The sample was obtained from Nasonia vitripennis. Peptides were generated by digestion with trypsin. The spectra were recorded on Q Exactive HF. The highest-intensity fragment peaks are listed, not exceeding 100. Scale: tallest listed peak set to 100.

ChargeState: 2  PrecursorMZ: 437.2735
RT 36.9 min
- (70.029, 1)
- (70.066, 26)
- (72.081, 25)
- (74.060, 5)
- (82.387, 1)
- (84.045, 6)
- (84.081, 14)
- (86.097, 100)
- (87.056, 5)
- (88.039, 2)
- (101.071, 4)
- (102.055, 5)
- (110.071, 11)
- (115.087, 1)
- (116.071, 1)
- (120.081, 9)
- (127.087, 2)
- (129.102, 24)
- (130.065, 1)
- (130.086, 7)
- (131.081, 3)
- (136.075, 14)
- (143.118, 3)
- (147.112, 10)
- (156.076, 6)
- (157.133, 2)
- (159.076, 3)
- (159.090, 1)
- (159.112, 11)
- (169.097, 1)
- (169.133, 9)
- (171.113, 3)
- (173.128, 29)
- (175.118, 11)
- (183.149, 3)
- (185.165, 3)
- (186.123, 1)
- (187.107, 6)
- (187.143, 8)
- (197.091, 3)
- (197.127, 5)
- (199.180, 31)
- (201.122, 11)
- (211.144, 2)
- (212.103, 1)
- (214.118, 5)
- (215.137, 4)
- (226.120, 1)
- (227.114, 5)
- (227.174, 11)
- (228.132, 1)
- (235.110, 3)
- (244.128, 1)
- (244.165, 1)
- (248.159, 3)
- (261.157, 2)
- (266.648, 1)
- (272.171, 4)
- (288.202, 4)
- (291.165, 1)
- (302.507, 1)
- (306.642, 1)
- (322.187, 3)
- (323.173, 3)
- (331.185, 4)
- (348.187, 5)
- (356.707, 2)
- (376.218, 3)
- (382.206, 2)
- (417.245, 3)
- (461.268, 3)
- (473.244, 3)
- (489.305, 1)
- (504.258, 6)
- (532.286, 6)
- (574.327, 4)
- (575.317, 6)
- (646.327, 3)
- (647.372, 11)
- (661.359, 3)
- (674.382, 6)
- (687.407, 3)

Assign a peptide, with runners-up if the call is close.
ILSALGATK
How sure: near certain

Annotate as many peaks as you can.
74.06 imm. T; 84.08 imm. K-NH3; 86.10 imm. L/I; 129.10 y1-H2O+; 130.09 y1-NH3+; 147.11 y1+; 199.18 a2+; 227.17 b2+; 248.16 y2+; 376.22 y4+; 489.31 y5+; 647.37 y7+

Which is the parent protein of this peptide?
Aminopeptidase (A0A7M7H8G4), residues 856 to 864 (other genes whose proteins hold it: 1).

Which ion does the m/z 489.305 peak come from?
The peak at m/z 489.305 is the ion y5+, which here means the last 5 residues (LGATK), charge 1+.

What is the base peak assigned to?
m/z 86.097 represents imm. L/I, namely the immonium ion of leucine or isoleucine.

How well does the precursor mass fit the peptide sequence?
Theory gives m/z 437.2738; the error is then -0.8 ppm.